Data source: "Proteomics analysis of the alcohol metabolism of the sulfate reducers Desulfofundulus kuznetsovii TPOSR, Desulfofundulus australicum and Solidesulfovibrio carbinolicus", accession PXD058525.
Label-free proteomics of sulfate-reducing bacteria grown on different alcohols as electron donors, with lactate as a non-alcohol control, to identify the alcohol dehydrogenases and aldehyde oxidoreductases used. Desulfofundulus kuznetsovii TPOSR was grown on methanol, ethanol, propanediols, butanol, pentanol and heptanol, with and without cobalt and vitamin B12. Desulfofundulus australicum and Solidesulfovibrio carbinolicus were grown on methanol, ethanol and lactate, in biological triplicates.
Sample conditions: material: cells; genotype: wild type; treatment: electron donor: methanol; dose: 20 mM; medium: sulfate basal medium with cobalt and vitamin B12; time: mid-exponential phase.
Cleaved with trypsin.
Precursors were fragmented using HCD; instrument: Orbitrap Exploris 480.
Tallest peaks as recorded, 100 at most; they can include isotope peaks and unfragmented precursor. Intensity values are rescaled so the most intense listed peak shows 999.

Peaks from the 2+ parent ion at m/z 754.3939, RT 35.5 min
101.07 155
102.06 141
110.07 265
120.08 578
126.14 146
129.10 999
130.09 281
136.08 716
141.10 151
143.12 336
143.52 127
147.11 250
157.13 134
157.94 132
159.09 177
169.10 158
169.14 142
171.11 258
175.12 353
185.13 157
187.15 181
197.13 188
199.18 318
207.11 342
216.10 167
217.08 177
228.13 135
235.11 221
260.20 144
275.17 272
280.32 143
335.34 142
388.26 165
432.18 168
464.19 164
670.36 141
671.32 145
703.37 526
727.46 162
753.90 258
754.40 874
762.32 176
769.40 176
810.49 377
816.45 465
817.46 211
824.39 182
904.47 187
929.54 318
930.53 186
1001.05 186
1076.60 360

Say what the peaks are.
147.11 [y1 +K], 275.17 [y3 +GA], 388.26 [y4 +I], 703.37 [y7 +AEN(+0.98)], 816.45 [y8 +L], 929.54 [y9 +L], 1076.60 [y10 +F], 217.08 [b2 +TD], 432.18 [b5 +SGA], 129.10 [y1-H2O], 130.09 [y1-NH3], 754.40 [precursor^2], 216.10 [int SGA], 102.06 [E immonium], 120.08 [F immonium], 817.46 [y8 isotope]

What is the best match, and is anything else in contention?
TDSGAFLLAEN(+0.98)IGAK, probability 0.95

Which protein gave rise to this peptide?
Uridine kinase (C3Y92_01190, A0A4P6HHG7, Solidesulfovibrio carbinolicus), residues 178 to 192.